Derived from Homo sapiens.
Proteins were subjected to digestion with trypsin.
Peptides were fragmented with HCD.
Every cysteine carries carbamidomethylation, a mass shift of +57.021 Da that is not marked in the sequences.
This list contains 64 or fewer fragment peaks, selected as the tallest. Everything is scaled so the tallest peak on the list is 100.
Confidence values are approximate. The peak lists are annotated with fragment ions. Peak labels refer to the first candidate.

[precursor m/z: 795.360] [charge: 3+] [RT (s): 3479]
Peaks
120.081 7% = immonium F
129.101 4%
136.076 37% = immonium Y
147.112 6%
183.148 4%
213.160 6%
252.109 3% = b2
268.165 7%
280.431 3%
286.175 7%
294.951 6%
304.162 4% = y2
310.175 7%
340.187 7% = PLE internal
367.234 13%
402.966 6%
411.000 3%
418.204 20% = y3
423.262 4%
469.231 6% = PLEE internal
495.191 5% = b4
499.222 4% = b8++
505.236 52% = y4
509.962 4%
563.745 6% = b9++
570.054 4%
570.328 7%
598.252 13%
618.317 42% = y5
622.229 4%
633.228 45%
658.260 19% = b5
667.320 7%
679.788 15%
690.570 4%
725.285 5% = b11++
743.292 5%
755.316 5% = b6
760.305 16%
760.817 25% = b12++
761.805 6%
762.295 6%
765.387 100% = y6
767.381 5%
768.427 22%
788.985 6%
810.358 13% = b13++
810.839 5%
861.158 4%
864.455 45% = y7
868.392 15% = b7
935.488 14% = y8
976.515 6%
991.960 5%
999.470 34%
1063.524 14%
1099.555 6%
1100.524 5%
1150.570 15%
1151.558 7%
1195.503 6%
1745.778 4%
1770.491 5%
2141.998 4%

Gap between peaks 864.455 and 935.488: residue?
Here the gap is 71.033, a match for alanine (A) with its residue mass of 71.037.

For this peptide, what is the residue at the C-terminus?
Arginine, i.e. R.

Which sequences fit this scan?
NHDQYPLEECYAVFISNER
Certainty: 99%

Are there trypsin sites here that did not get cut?
No, none.

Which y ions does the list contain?
y2, y3, y4, y5, y6, y7 and y8.

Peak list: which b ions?
b2, b4, b5, b6, b7, b8, b9, b11, b12 and b13.